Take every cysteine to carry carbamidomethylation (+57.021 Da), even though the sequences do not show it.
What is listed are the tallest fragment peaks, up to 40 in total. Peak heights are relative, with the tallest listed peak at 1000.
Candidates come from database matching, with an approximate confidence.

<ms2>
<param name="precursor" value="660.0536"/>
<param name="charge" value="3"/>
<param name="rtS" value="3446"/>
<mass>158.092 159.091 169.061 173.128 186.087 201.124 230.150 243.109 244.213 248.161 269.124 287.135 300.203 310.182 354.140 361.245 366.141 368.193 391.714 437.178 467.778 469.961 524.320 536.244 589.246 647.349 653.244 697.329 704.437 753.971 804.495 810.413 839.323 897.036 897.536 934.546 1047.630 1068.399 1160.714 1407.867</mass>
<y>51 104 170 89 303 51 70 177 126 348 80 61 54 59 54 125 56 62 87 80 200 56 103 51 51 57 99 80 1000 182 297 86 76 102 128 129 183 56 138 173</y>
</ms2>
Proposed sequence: ANGQTVPVAIRPSNVIITK [90%]
Theoretical neutral mass: 1977.1371 Da
Mass error: +0.9 ppm
Explained intensity: 63%
Bond coverage: 7 of 18
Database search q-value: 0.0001
From protein: 60S ribosomal protein L26, putative (EHI_111570, C4M569)
Location: 88-106
Order taken from the database: A1-N2, P7-I16, T18-K19
Fragment annotation: 248.16: y2 +TK; 361.25: y3 +I; 1407.87: y13; 704.44: y13^2+; 753.97: y14^2+ +V; 804.50: y15^2+ +T; 897.04: y17^2+ +GQ; 186.09: b2 +AN; 243.11: b3 +G; 230.15: y2-18; 169.06: b2-17; 354.14: b4-17; 158.09: a2; 173.13: TV-28 internal; 201.12: TV internal; 269.12: GQT-18 internal; 287.14: GQT internal; 897.54: y17^2+ isotope
Further peaks fit a co-eluting peptide: YPIEHGIVNNWDDM[+15.9949]EK (3+), giving 653.24: y5; 697.33: b6; 810.41: b7; 839.32: y6

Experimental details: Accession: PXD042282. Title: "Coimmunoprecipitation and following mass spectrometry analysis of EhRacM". The sample was obtained from Entamoeba histolytica HM-1:IMSS. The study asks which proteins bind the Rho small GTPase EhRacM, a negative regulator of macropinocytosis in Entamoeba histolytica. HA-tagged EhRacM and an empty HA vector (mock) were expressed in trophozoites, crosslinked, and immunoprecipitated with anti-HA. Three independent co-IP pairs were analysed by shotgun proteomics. Conditions of this sample: strain: HM-1:IMSS; material: trophozoites; genotype: empty vector (pEhEx-HA mock); treatment: DSP crosslinking; medium: BIS medium; extract: anti-HA co-immunoprecipitation eluate. Proteins were digested with trypsin. Mass spectrometer used: Orbitrap Fusion Lumos.